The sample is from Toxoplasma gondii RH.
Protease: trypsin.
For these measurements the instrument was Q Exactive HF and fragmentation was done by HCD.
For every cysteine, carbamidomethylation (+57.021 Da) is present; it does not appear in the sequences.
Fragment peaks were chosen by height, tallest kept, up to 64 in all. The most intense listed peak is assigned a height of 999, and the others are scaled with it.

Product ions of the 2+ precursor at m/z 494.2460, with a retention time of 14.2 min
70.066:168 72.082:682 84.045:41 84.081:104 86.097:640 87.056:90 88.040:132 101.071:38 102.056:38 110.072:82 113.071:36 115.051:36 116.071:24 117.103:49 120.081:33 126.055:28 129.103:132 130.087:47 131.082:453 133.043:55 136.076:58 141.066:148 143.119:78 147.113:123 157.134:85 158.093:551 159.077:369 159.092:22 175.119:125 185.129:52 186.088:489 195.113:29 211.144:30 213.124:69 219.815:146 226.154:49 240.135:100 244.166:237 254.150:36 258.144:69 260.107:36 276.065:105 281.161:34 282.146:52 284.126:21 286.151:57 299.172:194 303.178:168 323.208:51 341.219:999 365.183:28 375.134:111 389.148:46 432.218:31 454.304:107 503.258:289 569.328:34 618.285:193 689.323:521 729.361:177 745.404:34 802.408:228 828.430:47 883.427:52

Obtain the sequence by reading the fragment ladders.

The precursor's neutral mass is 986.477 Da, given m/z 494.2460 and charge 2+.

y series read C-terminus first; origin at water plus a proton (19.018):
y1 175.119: +156.101 = R
y2 303.178: +128.059 = Q
y3 432.218: +129.040 = E
y4 503.258: +71.040 = A
y5 618.285: +115.027 = D
y6 689.323: +71.038 = A
y7 802.408: +113.085 = L/I
MH+ exceeds the last y ion by 185.08, corresponding to possibly A + N, or G + Q

From a start of one proton (1.007), the b ions read from the N-terminal end:
b2 186.088: +185.081 = possibly A + N, or G + Q
b3 299.172: +113.084 = L/I

These steps get as far as {185.081}LADAEQR, leaving the gaps open. Leu and Ile weigh the same, so both are written L.

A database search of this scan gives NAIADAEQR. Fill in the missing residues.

Gap 185.081 -> NA (185.080)
Calculated mass 986.478 Da; observed 986.477 Da.

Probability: 0.99
Identified fragments: 84.045 -> immonium E-H2O, 86.097 -> immonium L/I, 87.056 -> a(1)+, 88.040 -> immonium D, 101.071 -> immonium Q, 102.056 -> immonium E, 158.093 -> a(2)+, 175.119 -> y(1)+, 186.088 -> b(2)+, 281.161 -> b(3)-H2O+, 282.146 -> b(3)-NH3+, 286.151 -> y(2)-NH3+, 299.172 -> b(3)+, 303.178 -> y(2)+, 432.218 -> y(3)+, 503.258 -> y(4)+, 618.285 -> y(5)+, 689.323 -> y(6)+, 802.408 -> y(7)+